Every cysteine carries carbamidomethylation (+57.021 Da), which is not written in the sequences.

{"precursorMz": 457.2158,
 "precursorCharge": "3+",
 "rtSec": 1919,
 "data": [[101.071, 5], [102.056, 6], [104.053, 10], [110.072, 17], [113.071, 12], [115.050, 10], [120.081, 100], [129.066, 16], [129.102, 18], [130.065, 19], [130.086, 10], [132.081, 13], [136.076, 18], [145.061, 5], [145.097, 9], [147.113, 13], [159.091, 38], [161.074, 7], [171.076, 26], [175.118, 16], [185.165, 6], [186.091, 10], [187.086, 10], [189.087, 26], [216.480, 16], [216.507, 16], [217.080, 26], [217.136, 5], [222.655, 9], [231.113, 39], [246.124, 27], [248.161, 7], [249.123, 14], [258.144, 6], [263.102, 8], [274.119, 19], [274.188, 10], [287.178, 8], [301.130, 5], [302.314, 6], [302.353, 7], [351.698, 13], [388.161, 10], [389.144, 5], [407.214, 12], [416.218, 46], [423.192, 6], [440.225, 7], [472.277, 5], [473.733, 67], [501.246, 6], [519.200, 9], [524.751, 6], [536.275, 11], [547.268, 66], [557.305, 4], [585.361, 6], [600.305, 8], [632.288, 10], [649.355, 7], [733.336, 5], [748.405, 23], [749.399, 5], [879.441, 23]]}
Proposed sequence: EFFDEEELRR
Estimated confidence: 99%
Elemental formula: C60H88N16O21; Explained intensity: 35%; Cleavages seen: 7 of 9; Precursor neutral mass: 1368.626 Da; Order not shown by the fragments: E1-F2, L8-R9
Interpreted peaks:
120.081  immonium F
473.733  y7 2+
547.268  y8 2+
416.218  y6 2+
175.118  y1
249.123  a2
351.698  y5 2+
407.214  y6-H2O 2+
222.655  y3 2+
287.178  y4 2+
102.056  a1

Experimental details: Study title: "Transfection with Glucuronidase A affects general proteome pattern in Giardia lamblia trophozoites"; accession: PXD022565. Sample species: Giardia duodenalis assemblage B. Sample details: strain: WBC6; material: trophozoites; genotype: wild type (untransfected); medium: modified TYI-S-33. Peptides were generated by digestion with trypsin. Acquired on Q Exactive HF with HCD.